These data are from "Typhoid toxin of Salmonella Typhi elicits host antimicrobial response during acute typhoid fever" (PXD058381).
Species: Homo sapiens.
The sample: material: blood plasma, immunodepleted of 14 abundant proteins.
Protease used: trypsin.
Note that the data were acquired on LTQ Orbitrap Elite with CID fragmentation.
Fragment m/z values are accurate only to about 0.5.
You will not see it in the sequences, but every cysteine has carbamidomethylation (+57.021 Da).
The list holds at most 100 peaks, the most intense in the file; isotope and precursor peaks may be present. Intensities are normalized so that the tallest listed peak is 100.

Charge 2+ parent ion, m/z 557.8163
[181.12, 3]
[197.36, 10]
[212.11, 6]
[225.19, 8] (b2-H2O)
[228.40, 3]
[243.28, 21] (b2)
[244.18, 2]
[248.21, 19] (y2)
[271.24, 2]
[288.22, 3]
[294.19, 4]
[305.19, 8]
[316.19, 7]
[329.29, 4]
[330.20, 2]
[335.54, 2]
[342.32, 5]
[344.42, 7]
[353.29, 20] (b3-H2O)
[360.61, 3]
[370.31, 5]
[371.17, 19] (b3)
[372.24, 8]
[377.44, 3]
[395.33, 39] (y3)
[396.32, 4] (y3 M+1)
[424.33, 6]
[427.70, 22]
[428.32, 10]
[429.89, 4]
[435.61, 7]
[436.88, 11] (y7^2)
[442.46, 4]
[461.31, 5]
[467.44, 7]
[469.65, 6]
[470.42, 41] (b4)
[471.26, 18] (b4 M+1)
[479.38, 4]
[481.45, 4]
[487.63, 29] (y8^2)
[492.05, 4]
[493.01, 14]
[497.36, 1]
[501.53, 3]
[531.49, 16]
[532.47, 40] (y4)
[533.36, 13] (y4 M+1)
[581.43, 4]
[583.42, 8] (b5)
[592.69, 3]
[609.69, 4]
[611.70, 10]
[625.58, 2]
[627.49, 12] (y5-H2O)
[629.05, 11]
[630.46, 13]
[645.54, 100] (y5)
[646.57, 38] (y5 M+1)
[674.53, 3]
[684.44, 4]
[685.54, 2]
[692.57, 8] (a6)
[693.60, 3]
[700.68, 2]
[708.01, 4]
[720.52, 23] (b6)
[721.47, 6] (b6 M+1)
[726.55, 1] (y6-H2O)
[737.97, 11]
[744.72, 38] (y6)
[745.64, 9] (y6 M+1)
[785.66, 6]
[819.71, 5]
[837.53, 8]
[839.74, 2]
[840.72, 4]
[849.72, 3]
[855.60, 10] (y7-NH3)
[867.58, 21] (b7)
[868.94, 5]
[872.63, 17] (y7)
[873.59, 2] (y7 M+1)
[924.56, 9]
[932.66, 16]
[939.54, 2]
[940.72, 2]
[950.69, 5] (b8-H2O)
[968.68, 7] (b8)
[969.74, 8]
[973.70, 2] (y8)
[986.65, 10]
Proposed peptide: [+27.9949]-ITQVLHFTK
Confidence: 90%
Alternatives: none
Intensity explained: 62% | Bond coverage: 8 of 8 | Measured neutral mass: 1113.618 Da | Order not fixed by the main ion series: none